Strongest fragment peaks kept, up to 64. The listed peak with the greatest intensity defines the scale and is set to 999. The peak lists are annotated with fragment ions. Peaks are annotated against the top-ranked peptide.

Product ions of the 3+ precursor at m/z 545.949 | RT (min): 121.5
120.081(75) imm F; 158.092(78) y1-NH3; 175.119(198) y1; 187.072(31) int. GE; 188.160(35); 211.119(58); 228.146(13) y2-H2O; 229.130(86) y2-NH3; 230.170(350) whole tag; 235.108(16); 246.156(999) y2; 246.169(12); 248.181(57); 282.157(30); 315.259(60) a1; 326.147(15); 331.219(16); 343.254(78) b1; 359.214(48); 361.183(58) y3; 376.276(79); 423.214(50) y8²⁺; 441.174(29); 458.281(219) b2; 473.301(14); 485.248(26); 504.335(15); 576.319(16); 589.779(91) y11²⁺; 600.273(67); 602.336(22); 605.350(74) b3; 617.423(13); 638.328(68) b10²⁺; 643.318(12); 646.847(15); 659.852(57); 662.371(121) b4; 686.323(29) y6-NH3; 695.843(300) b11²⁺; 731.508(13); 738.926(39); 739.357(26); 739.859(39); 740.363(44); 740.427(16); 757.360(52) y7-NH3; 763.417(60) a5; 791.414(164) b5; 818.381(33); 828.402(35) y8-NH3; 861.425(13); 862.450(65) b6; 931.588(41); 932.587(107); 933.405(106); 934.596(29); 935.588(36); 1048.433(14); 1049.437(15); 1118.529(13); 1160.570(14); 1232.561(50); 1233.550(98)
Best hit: (tmt)-IDFGEAARADDAR [almost certain, 99%]
Calculated mass: 1634.8215 Da
Share of listed intensity explained: 71%
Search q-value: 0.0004
Protein match: Guanine nucleotide-binding protein G(i) subunit alpha-3 (GNAI3, P08754)
Protein's organism: Homo sapiens
Stretches of unproven order: A7-D10

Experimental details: The sample is from Homo sapiens. The sample: material: lung tissue; clinical group: never-smoker lung adenocarcinoma without EGFR or ALK alteration; extract: tryptic peptides, high-pH reversed-phase fraction, global proteome; fraction: 8. enzyme=trypsin. Setup: Q Exactive, HCD.